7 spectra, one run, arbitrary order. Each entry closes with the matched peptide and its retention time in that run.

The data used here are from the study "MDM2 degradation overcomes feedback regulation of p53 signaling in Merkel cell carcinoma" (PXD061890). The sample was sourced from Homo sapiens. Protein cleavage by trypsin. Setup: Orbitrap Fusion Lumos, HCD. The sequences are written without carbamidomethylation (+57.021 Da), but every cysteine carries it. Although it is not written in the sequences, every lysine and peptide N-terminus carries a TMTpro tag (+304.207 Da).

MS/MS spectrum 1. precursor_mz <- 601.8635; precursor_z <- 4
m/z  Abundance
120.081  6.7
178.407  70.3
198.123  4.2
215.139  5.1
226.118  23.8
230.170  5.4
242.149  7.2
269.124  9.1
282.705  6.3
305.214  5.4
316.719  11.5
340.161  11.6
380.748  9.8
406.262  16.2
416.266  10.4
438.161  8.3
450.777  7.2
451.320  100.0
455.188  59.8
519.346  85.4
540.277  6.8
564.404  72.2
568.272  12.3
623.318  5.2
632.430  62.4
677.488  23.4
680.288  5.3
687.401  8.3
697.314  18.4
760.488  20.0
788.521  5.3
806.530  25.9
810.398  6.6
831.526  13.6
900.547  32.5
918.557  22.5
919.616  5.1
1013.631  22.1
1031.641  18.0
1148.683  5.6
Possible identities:
1. TILQASLPQNDIEILK [near certain]
Fragment annotation:
451.320 y1
519.346 b2
564.404 y2
632.430 b3
455.188 int(PQND)
900.547 b6-H2O
806.530 y4
226.118 int(PQ)
677.488 y3
918.557 b6
1013.631 b7-H2O
760.488 b4
697.314 int(PQNDIE)
1031.641 b7
406.262 b1
831.526 b5
568.272 int(PQNDI)
340.161 int(PQN)
687.401 y9^2+
242.149 int(LQ)
282.705 y2^2+
1148.683 y7
305.214 tag ion
788.521 y4-H2O
919.616 y5
198.123 int(PQ-CO)
tR = 80.0 min

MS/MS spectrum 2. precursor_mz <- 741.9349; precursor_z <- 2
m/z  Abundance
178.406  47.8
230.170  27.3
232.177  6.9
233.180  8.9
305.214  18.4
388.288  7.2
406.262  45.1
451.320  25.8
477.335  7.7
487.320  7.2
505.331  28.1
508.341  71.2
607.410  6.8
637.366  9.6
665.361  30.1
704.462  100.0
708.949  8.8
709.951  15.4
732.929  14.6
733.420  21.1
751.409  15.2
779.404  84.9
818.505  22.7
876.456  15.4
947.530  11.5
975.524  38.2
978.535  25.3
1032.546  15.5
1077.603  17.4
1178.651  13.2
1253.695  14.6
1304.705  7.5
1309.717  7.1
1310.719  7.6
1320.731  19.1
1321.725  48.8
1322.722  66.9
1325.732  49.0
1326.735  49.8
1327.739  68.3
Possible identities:
1. TVCNPVGK [near certain]
Fragment annotation:
704.462 y4
779.404 b4
508.341 y2
406.262 b1
975.524 b6
665.361 b3
505.331 b2
451.320 y1
978.535 y6
818.505 y5
733.420 precursor-NH3^2+
305.214 tag ion
1077.603 y7
1032.546 b7
876.456 b5
751.409 a4
732.929 precursor-H2O^2+
947.530 a6
637.366 a3
477.335 a2
487.320 b2-H2O
607.410 y3
tR = 14.0 min

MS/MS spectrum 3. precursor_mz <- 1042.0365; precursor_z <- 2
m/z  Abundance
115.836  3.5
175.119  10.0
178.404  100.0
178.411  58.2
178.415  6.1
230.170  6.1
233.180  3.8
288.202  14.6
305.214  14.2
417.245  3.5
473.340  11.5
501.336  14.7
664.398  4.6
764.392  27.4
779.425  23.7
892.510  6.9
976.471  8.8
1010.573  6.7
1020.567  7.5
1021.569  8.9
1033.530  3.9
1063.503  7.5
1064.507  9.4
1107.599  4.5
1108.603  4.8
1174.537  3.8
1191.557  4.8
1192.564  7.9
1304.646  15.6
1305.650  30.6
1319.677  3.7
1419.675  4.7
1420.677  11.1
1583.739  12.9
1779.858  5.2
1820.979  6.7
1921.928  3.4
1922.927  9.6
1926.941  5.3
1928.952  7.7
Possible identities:
1. PVYDIQSPDFAEELR [near certain]
Fragment annotation:
764.392 y6
779.425 b4
1304.646 y11
501.336 b2
288.202 y2
305.214 tag ion
473.340 a2
175.119 y1
1064.507 y9 isotope
1021.569 b6 isotope
976.471 y8
1020.567 b6
1063.503 y9
892.510 b5
1108.603 b7 isotope
1191.557 y10
1419.675 y12
664.398 b3
1107.599 b7
1033.530 precursor-NH3^2+
1174.537 y10-NH3
1319.677 b9
417.245 y3
tR = 57.3 min

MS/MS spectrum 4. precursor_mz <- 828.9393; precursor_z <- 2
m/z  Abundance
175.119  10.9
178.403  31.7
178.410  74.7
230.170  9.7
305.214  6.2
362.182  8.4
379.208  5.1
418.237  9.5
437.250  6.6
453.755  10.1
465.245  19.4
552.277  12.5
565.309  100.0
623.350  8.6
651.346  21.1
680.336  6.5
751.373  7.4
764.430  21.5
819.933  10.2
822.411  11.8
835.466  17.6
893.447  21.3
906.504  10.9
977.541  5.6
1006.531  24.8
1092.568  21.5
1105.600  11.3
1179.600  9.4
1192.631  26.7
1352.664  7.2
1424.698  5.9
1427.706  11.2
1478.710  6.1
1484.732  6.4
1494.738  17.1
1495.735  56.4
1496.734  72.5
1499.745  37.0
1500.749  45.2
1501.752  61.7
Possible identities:
1. CSVLAAAN(+0.98)SVFGR [near certain]
Fragment annotation:
565.309 y5
1192.631 y12
1006.531 y10
1092.568 b8
764.430 b4
893.447 y9
651.346 b3
465.245 b1
835.466 b5
552.277 b2
822.411 y8
1105.600 y11
175.119 y1
906.504 b6
819.933 precursor-H2O^2+
1179.600 b9
623.350 a3
362.182 y3-NH3
751.373 y7
437.250 a1
680.336 y6
305.214 tag ion
977.541 b7
379.208 y3
tR = 60.2 min

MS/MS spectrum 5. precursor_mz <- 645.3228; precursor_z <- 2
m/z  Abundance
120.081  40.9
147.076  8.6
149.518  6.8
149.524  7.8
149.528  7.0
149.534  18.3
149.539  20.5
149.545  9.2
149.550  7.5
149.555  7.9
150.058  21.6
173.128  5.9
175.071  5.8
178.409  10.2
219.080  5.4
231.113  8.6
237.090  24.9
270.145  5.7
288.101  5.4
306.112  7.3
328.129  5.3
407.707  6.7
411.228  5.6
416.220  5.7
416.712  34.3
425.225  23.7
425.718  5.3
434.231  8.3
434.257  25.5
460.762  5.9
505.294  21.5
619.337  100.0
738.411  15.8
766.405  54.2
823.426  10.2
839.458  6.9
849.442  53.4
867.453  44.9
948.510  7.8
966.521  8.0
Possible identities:
1. EANFTVSSM [near certain]
Fragment annotation:
619.337 b3
766.405 b4
849.442 b5-H2O
867.453 b5
120.081 imm F
434.257 b1
237.090 y2
150.058 y1
505.294 b2
738.411 a4
147.076 int(SS-CO)
966.521 b6
948.510 b6-H2O
306.112 y3-H2O
839.458 a5
175.071 int(SS)
219.080 y2-H2O
tR = 30.0 min

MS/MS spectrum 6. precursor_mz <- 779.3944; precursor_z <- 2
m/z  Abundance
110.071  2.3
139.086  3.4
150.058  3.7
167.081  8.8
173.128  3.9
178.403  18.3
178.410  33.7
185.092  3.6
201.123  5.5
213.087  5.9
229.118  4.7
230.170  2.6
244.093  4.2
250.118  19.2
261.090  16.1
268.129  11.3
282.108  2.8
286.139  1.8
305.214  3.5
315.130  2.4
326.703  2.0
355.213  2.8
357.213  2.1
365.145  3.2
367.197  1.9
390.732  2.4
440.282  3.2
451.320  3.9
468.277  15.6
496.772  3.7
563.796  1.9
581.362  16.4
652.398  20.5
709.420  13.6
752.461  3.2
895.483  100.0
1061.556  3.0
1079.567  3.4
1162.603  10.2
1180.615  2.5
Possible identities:
1. YLAGADPSTVEM [near certain]
Fragment annotation:
895.483 b6
652.398 b3
581.362 b2
261.090 y2-H2O
468.277 b1
709.420 b4
268.129 int(PST-H2O)
1162.603 b9-H2O
167.081 int(PS-H2O)
213.087 int(DP)
201.123 int(TV)
229.118 int(VE)
244.093 int(GAD)
173.128 int(TV-CO)
150.058 y1
185.092 int(PS)
305.214 tag ion
1079.567 b8
440.282 a1
1061.556 b8-H2O
1180.615 b9
315.130 int(AGAD)
286.139 int(PST)
tR = 40.9 min

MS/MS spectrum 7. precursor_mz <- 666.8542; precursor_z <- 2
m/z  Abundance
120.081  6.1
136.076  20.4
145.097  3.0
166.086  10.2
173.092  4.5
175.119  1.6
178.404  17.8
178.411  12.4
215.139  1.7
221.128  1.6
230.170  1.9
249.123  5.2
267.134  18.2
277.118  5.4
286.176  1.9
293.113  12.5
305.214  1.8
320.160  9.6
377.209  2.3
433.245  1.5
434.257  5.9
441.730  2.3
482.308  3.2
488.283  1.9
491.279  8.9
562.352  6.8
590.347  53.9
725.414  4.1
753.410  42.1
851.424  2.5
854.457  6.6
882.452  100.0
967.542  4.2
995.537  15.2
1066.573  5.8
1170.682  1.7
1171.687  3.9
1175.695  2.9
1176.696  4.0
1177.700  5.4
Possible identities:
1. EGVYELATF [near certain]
Fragment annotation:
882.452 b5
590.347 b3
753.410 b4
136.076 imm Y
267.134 y2
995.537 b6
293.113 int(YE)
166.086 y1
320.160 y3-H2O
491.279 b2
562.352 a3
854.457 a5
120.081 imm F
434.257 b1
1066.573 b7
249.123 y2-H2O
173.092 int(AT)
967.542 a6
725.414 a4
145.097 int(AT-CO)
286.176 int(LAT)
305.214 tag ion
433.245 y4-H2O
tR = 58.9 min